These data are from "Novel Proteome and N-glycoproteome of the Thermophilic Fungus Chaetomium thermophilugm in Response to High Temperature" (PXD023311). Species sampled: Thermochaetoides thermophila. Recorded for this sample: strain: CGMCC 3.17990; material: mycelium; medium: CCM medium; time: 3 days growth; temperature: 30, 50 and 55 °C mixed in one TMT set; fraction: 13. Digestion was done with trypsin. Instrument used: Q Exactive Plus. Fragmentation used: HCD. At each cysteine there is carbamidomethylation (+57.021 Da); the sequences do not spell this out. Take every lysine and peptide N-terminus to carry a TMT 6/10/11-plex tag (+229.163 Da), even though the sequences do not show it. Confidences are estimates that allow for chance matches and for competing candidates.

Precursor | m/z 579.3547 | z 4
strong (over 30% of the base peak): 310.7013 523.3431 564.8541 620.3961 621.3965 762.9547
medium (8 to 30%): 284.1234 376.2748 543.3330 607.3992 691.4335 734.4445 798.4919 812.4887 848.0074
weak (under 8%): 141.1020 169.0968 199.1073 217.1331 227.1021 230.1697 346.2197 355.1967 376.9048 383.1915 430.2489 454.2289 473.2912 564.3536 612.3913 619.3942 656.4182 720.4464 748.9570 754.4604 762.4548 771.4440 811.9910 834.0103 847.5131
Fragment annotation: {"376.2748": "y(1) +K", "523.3431": "y(2) +F", "620.3961": "y(3) +P", "310.7013": "y(3)^2+", "691.4335": "y(4) +A", "346.2197": "y(4)^2+", "430.2489": "b(2) +AE", "543.3330": "b(3) +L", "656.4182": "b(4) +L", "771.4440": "b(5) +D", "564.8541": "b(6)^2+ +K", "621.3965": "b(7)^2+ +L", "734.4445": "b(9)^2+ +PE", "762.9547": "b(10)^2+ +G", "812.4887": "b(11)^2+ +V", "848.0074": "b(12)^2+ +A", "612.3913": "b(7)-H2O^2+", "141.1020": "internal-AP-CO", "169.0968": "internal-AP", "199.1073": "internal-PE-CO", "227.1021": "internal-PE", "284.1234": "internal-PEG", "383.1915": "internal-PEGV", "454.2289": "internal-PEGVA", "473.2912": "internal-DK", "230.1697": "whole tag"}
Leading candidate: AELLDKLPEGVAPFK
Confidence: 99%
Chemical formula: C100[13C]12H183N20[15N]3O28; Precursor mass error: -0.8 ppm; Bond coverage: 12 of 14; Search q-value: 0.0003; Taxon: Chaetomium thermophilum; Precursor neutral mass: 2313.390 Da